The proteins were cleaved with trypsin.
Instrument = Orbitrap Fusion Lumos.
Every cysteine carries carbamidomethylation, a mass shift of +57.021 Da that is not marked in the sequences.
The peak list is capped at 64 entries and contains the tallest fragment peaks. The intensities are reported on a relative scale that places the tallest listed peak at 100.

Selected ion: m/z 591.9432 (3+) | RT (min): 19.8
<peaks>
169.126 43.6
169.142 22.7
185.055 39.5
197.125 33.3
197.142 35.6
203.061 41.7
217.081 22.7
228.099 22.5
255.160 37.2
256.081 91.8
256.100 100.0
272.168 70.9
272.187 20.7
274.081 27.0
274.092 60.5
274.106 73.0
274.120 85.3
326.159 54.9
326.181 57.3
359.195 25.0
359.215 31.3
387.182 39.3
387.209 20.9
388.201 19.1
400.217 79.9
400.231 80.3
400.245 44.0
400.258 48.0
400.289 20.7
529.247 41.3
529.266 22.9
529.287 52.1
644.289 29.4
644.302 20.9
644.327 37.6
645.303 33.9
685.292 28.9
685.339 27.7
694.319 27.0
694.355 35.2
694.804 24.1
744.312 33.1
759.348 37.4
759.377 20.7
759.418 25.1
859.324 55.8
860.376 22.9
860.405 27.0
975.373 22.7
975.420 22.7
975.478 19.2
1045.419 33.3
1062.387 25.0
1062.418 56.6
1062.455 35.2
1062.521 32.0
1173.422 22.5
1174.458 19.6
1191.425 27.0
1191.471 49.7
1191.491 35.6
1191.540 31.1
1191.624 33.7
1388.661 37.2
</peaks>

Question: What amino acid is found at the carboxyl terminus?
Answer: That is arginine (R).

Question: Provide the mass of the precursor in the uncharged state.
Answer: Multiplying (m/z − 1.00728) by 3 gives a neutral mass of 1772.808 Da.

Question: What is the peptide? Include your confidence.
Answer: DSAIPVESDTDDEGAPR
Match confidence: 0.99

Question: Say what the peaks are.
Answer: 185.06 is b2-H2O | 203.06 is b2 | 256.10 is b3-H2O | 272.17 is y2 | 274.11 is b3 | 326.18 is y3-NH3 | 359.20 is a4 | 387.18 is b4 | 400.23 is y4 | 529.27 is y5 | 644.30 is y6 | 685.29 is y13-H2O^2+ | 694.32 is y13^2+ | 694.36 is b7-H2O | 759.35 is y7 | 860.38 is y8 | 975.42 is y9 | 1045.42 is y10-NH3 | 1062.42 is y10 | 1173.42 is y11-H2O | 1174.46 is y11-NH3 | 1191.47 is y11

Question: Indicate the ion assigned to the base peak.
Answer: Ion: b3-H2O. m/z: 256.100. Corresponds to the first 3 residues (DSA), charge 1+ after loss of water.

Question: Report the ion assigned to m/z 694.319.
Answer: The peak at m/z 694.319 comes from y13^2+, that is, the last 13 residues (PVESDTDDEGAPR), charge 2+.

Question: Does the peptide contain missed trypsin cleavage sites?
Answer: No.

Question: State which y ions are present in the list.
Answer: y2, y4, y5, y6, y7, y8, y9, y10, y11 and y13.